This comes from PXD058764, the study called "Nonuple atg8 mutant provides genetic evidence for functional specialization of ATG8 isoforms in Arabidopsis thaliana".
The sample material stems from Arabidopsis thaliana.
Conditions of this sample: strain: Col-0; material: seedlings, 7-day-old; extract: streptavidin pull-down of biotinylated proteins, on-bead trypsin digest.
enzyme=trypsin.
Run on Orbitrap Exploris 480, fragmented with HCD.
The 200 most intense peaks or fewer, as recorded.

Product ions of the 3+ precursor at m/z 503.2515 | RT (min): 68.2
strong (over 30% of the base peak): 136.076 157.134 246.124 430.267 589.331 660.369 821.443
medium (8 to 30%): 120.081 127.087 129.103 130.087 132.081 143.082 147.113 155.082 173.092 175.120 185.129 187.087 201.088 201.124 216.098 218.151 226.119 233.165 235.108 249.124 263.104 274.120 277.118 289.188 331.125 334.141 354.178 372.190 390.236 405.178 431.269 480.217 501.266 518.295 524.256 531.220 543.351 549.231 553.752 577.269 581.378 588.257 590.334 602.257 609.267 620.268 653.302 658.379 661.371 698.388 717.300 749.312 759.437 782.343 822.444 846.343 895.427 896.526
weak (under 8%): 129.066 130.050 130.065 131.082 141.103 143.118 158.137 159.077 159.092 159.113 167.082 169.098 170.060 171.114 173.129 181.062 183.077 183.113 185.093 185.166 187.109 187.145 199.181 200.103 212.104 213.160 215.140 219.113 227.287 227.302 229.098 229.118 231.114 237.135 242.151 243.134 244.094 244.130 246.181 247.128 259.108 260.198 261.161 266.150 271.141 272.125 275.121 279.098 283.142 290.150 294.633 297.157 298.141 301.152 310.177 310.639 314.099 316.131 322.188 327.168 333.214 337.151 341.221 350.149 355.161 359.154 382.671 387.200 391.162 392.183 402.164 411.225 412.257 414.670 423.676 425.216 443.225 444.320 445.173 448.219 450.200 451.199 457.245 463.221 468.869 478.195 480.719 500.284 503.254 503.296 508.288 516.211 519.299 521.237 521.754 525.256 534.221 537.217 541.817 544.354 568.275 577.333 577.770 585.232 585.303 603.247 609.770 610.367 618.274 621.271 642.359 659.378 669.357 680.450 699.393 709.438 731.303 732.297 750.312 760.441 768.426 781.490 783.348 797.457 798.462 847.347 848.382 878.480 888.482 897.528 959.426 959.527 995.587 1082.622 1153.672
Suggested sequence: SQDFAAEVAAQTAAK
Confidence: 0.99
PTMs: none | Formula: C64H102N18O24 | Calculated mass: 1506.7314 Da | Precursor mass error: +0.8 ppm | Intensity explained: 31%
Labelled peaks:
* 120.081 = imm(F)
* 129.103 = y1-18
* 130.087 = y1-17
* 147.113 = y1
* 187.109 = y4-17(2+)
* 201.124 = y2-17
* 216.098 = b2
* 218.151 = y2
* 226.119 = internal TAA-18
* 242.151 = internal VAA
* 244.130 = internal TAA
* 271.141 = internal AAQ
* 272.125 = internal AAE
* 283.142 = internal AQT-18
* 289.188 = y3
* 290.150 = internal FAA
* 301.152 = internal AQT
* 314.099 = b3-17
* 331.125 = b3
* 334.141 = internal DFA
* 372.190 = internal AAQT
* 390.236 = y4
* 391.162 = internal QDF
* 405.178 = internal DFAA
* 450.200 = a4
* 478.195 = b4
* 500.284 = y5-18
* 501.266 = y5-17
* 503.254 = prec(3+)
* 518.295 = y5
* 519.299 = y5 iso1
* 521.237 = a5
* 531.220 = b5-18
* 549.231 = b5
* 589.331 = y6
* 590.334 = y6 iso1
* 602.257 = b6-18
* 603.247 = b6-17
* 620.268 = b6
* 621.271 = b6 iso1
* 642.359 = y7-18
* 660.369 = y7
* 661.371 = y7 iso1
* 731.303 = b7-18
* 749.312 = b7
* 750.312 = b7 iso1
* 759.437 = y8
* 760.441 = y8 iso1
* 848.382 = b8
* 888.482 = y9